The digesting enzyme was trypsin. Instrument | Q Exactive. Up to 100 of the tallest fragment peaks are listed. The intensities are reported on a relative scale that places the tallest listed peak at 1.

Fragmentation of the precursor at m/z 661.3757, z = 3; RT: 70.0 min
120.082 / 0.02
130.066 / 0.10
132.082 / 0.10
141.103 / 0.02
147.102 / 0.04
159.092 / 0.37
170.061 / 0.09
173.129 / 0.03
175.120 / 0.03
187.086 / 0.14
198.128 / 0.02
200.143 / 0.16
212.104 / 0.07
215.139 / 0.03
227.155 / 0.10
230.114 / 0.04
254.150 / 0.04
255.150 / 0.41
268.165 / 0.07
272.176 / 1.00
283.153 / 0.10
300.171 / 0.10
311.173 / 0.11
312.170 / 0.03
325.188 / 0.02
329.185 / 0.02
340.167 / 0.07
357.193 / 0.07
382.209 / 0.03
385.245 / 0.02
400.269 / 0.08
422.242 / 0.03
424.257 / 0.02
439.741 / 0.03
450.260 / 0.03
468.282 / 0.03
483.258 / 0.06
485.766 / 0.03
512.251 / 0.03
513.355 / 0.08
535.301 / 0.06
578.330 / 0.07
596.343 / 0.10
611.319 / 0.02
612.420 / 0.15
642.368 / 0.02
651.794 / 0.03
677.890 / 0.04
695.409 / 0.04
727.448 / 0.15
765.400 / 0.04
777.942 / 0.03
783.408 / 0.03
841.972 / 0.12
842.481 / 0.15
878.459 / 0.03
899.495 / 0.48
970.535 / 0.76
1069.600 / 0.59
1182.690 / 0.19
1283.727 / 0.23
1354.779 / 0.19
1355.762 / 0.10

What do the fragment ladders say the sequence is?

The uncharged mass of the precursor at m/z 661.3757 (3+) is 1981.105 Da.

y ions read from the C-terminal end; the starting point is water plus a proton (19.018):
y1 175.120: +156.102 = R
y2 272.176: +97.056 = P
y3 400.269: +128.093 = K
y4 513.355: +113.086 = L/I
y5 612.420: +99.065 = V
y6 727.448: +115.028 = D
y7 842.481: +115.033 = D
y8 899.495: +57.014 = G
y9 970.535: +71.040 = A
y10 1069.600: +99.065 = V
y11 1182.690: +113.090 = L/I
y12 1283.727: +101.037 = T
y13 1354.779: +71.052 = A
MH+ exceeds the last y ion by 627.33, corresponding to an open gap

From a start of one proton (1.007), the b ions read from the N-terminal end:
b2 300.171: +299.164 = a gap that fits L/I + W (order open)
b3 357.193: +57.022 = G

b 357.193 plus y 1354.779 differs from the neutral mass plus two protons by 271.15 = a gap that fits D + R (order open)

From these steps alone: <gap 299.164>G<gap 271.15>ATLVAGDDVLKPR. L is written for L/I.

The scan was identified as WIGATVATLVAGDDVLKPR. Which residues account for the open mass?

The gap of 299.164 is WI, calculated 299.163.
The gap of 271.15 is ATV, calculated 271.153.
Peptide mass: 1981.100 Da (calculated).

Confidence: secure
Ion assignments:
| m/z | ion |
|---|---|
| 175.12 | y1 +R |
| 272.18 | y2 +P |
| 400.27 | y3 +K |
| 513.36 | y4 +L |
| 612.42 | y5 +V |
| 727.45 | y6 +D |
| 842.48 | y7 +D |
| 899.50 | y8 +G |
| 970.54 | y9 +A |
| 485.77 | y9^2+ |
| 1069.60 | y10 +V |
| 535.30 | y10^2+ |
| 1182.69 | y11 +L |
| 1283.73 | y12 +T |
| 642.37 | y12^2+ |
| 1354.78 | y13 +A |
| 677.89 | y13^2+ |
| 777.94 | y15^2+ +TV |
| 841.97 | y17^2+ +GA |
| 300.17 | b2 +WI |
| 357.19 | b3 +G |
| 255.15 | y2-NH3 |
| 212.10 | int GAT-H2O |
| 215.14 | int TL |
| 230.11 | int GAT |
| 329.19 | int GATV |
| 385.25 | int VATL |
| 159.09 | immonium W |